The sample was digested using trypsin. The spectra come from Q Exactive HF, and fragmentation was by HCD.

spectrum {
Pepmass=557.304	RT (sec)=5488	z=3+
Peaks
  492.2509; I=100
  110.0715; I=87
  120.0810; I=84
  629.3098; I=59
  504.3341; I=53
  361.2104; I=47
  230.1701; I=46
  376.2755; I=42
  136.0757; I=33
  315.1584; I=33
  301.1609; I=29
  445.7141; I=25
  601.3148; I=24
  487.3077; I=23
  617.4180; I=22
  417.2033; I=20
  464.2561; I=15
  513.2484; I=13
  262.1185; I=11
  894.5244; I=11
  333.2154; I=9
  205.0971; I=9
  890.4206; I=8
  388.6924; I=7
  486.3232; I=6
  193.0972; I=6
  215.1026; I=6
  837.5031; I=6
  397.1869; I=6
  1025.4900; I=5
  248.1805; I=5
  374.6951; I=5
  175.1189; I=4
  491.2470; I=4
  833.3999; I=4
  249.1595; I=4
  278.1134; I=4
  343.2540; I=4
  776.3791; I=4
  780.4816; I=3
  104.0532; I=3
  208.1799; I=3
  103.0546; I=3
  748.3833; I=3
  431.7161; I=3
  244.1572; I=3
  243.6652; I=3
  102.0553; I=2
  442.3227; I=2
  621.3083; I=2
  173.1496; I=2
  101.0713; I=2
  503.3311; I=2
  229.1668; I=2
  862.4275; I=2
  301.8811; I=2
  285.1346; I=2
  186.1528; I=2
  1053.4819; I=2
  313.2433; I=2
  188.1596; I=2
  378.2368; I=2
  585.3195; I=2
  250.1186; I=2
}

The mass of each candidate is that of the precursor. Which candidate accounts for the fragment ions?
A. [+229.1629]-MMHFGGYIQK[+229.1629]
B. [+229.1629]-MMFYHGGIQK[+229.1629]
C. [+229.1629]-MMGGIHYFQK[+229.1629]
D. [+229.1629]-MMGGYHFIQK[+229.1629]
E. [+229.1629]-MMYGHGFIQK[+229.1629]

Candidate A. Match counts for b and y ions: 17 for A, 6 for B, 4 for C, 6 for D and 6 for E.

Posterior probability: 99%
Peak labels: Imm-Q (101.0713); Imm-M (104.0532); Imm-H (110.0715); Imm-F (120.0810); Imm-Y (136.0757); internal-FG (205.0971); whole tag (230.1701); y2-17(2+) (244.1572); internal-FGG (262.1185); internal-GGY (278.1134); internal-HF (285.1346); b3(2+) (315.1584); a1 (333.2154); b1 (361.2104); y1 (376.2755); b4(2+) (388.6924); b5(2+) (417.2033); b6(2+) (445.7141); a2 (464.2561); y2-18 (486.3232); y2-17 (487.3077); b2 (492.2509); y2 (504.3341); a3 (601.3148); y3 (617.4180); b3 (629.3098); a4 (748.3833); b4 (776.3791); y4 (780.4816); b5 (833.3999); y5 (837.5031); a6 (862.4275); b6 (890.4206); y6 (894.5244); a7 (1025.4900); b7 (1053.4819)